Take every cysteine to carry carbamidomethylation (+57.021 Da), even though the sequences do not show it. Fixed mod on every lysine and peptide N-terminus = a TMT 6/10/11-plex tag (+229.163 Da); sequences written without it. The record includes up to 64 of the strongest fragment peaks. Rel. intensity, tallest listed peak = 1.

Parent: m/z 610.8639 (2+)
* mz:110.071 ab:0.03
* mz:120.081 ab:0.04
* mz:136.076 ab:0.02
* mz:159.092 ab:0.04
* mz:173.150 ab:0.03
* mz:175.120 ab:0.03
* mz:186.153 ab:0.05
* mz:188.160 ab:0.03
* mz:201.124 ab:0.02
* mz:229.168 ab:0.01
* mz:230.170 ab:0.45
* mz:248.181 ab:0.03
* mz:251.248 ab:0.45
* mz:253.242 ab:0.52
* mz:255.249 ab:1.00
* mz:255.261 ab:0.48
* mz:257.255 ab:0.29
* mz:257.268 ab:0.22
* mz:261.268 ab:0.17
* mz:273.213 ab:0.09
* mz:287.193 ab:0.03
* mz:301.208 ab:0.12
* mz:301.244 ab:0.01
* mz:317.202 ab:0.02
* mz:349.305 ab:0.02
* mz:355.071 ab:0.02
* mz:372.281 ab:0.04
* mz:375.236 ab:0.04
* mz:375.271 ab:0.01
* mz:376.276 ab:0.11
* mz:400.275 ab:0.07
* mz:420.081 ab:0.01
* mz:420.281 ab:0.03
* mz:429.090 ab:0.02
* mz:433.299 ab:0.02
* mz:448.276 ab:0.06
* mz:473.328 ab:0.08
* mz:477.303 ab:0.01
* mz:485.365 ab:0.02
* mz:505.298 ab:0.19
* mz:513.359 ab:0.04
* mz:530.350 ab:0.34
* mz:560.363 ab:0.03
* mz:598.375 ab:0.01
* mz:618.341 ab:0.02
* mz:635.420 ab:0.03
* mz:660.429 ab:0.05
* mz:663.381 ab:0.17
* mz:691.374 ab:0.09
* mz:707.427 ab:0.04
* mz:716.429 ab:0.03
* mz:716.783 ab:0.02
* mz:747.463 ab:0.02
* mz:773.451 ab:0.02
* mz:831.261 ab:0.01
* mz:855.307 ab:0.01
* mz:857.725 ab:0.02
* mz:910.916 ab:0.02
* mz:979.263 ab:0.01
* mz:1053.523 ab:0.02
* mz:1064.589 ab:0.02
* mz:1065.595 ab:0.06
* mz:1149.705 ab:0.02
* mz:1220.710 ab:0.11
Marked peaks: imm(F) 120.08, imm(W) 159.09, intact tag 230.17, a1 273.21, b1 301.21, y1 376.28, a2 420.28, y2 433.30, b2 448.28, a3 477.30, b3 505.30, y3 530.35, a4 663.38, b4 691.37, y4 716.43, y5 773.45
Best hit: AFGWPGK (firm, 99%)
Formula: C54[13C]8H91N11[15N]2O12
Precursor mass error: +1.1 ppm
Intensity explained: 30%
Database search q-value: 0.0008
Source protein: Solute carrier family 38 member 4 (A0A3Q2E8X7)
Protein positions: 103-109
Species: Cyprinodon variegatus
Neutral mass: 1219.713 Da
Stretches of unproven order: none
Probably mixed in: GLIFSPK, charge 2, m/z 610.39; its peaks: b2 400.28, y2 473.33, b3 513.36, y3 560.36, b4 660.43, y4 707.43, b5 747.46

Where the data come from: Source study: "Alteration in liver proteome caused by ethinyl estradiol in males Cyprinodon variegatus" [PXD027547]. The sample material stems from Cyprinodon variegatus. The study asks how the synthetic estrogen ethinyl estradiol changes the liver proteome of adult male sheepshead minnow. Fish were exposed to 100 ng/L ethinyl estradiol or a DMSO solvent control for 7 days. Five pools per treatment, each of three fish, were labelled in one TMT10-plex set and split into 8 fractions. The sample: run type: fraction series; material: liver; sex: male; TMT mix: 5 ethinyl estradiol 100 ng/L pools and 5 solvent control (DMSO) pools; time: 7 days exposure. The digest was prepared with trypsin. MS instrument: LTQ Orbitrap Elite.